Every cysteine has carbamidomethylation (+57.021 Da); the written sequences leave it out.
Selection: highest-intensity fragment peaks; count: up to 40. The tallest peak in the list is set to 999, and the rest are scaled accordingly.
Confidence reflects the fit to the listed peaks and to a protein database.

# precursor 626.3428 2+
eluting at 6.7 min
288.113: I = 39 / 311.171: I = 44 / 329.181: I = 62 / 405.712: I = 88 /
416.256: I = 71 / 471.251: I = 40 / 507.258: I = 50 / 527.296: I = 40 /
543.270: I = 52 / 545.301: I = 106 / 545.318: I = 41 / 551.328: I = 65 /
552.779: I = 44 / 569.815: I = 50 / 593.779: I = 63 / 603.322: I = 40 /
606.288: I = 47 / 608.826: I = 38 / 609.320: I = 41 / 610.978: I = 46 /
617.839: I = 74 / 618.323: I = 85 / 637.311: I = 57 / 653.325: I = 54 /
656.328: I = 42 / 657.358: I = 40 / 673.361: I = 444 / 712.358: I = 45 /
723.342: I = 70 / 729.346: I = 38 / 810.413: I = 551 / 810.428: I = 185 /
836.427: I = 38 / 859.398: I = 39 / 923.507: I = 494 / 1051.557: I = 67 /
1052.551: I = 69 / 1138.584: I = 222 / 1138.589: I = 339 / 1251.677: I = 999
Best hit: ISQLHQEIQR [99%]
Modified residues: none
Calculated mass: 1250.6731 Da
Peptide ends: one end was not made by the enzyme
Residues whose order the peaks leave open: I8-R10
Interpreted peaks: [(311.171, "b3-H2O"), (329.181, "b3"), (405.712, "y6 2+"), (416.256, "y3"), (527.296, "y4-H2O"), (545.301, "y4"), (656.328, "y5-NH3"), (673.361, "y5"), (810.428, "y6"), (836.427, "b7"), (923.507, "y7"), (1051.557, "y8"), (1138.589, "y9"), (1251.677, "precursor")]

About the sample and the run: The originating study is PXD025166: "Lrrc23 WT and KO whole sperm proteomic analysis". Sample organism: Mus musculus. Sample details: material: sperm; genotype: Lrrc23 knockout; extract: urea lysate, trypsin digest. Digestion enzyme: trypsin. The peptides were measured on timsTOF Pro.